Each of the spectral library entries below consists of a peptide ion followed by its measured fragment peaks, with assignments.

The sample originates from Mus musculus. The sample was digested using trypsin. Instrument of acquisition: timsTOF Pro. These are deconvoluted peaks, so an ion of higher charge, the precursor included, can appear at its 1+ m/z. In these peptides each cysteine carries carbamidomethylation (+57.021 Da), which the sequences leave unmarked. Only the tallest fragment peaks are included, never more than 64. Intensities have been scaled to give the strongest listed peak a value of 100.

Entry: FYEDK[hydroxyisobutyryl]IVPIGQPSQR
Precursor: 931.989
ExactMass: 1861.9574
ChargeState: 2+
mz | Relative intensity (%) | Annotation
360.20 | 1 | 
441.18 | 1 | 
459.21 | 1 | int EDK[hydroxyisobutyryl]
487.26 | 10 | y4
507.30 | 1 | 
542.31 | 1 | 
554.23 | 1 | 
554.27 | 1 | 
555.21 | 5 | b4
578.30 | 2 | 
604.26 | 1 | 
615.32 | 4 | y5
640.30 | 1 | 
653.35 | 1 | 
655.37 | 1 | 
668.30 | 1 | 
672.34 | 21 | y6
675.31 | 1 | 
707.34 | 2 | 
724.40 | 1 | 
741.34 | 1 | 
752.33 | 2 | 
769.34 | 14 | b5
771.37 | 2 | 
781.85 | 1 | 
784.42 | 2 | 
785.43 | 3 | y7
787.49 | 1 | 
792.44 | 3 | 
834.43 | 5 | 
836.43 | 2 | b14-NH3++
849.88 | 2 | 
855.45 | 2 | 
864.46 | 2 | y8-H2O
865.46 | 6 | y8-NH3
868.42 | 5 | 
882.43 | 26 | b6
882.48 | 100 | y8
924.40 | 2 | 
925.04 | 2 | 
925.46 | 2 | 
953.50 | 5 | a7
963.49 | 5 | b7-H2O
965.48 | 2 | 
981.49 | 57 | b7
981.54 | 21 | y9
1094.63 | 12 | y10
1096.65 | 1 | 
1191.64 | 1 | b9
1192.62 | 2 | 
1284.50 | 1 | 
1309.77 | 1 | 
1369.65 | 1 | 
1376.70 | 3 | b11
1438.73 | 1 | 
1529.69 | 1 | 
1844.81 | 7 | 
1844.95 | 10 | 
1861.82 | 59 | 
1865.95 | 69 | 
END
How sure: 90%

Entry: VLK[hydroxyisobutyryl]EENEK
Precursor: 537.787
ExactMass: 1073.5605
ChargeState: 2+
mz | Relative intensity (%) | Annotation
385.24 | 2 | 
390.19 | 2 | y3
409.28 | 1 | b3-H2O
422.71 | 1 | y6-H2O++
427.29 | 9 | b3
428.21 | 1 | 
444.25 | 1 | 
451.66 | 1 | 
485.22 | 1 | 
490.26 | 2 | 
519.24 | 3 | y4
591.31 | 3 | 
592.31 | 3 | 
648.28 | 13 | y5
685.38 | 2 | b5
690.38 | 3 | 
691.39 | 1 | 
716.31 | 2 | 
862.41 | 53 | y6
904.51 | 3 | 
928.46 | 1 | b7
975.49 | 18 | y7
1056.54 | 10 | 
1074.57 | 100 | prec
END
How sure: 90%

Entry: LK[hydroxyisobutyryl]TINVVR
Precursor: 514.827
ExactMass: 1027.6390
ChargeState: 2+
mz | Relative intensity (%) | Annotation
274.19 | 1 | y2
300.23 | 3 | a2
311.20 | 2 | b2-NH3
328.22 | 8 | b2
373.26 | 2 | y3
411.26 | 1 | b3-H2O
429.27 | 4 | b3
487.30 | 6 | y4
496.81 | 2 | 
600.38 | 14 | y5
657.40 | 2 | 
701.43 | 100 | y6
711.42 | 2 | 
897.55 | 2 | y7-H2O
915.56 | 21 | y7
917.58 | 1 | 
1010.64 | 18 | 
1028.65 | 74 | prec
END
How sure: 90%

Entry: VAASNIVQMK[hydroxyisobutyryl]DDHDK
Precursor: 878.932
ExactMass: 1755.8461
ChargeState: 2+
mz | Relative intensity (%) | Annotation
511.28 | 2 | 
514.22 | 1 | y4
557.31 | 1 | 
629.26 | 1 | y5
655.38 | 3 | b7
784.44 | 2 | 
829.90 | 1 | 
843.38 | 4 | y6
869.94 | 2 | prec-H2O++
974.43 | 5 | y7
1102.48 | 4 | y8
1128.63 | 1 | b10
1201.56 | 3 | y9
1516.70 | 2 | 
1586.75 | 2 | y13
1654.94 | 2 | 
1739.84 | 7 | 
1756.86 | 100 | prec
END
How sure: 90%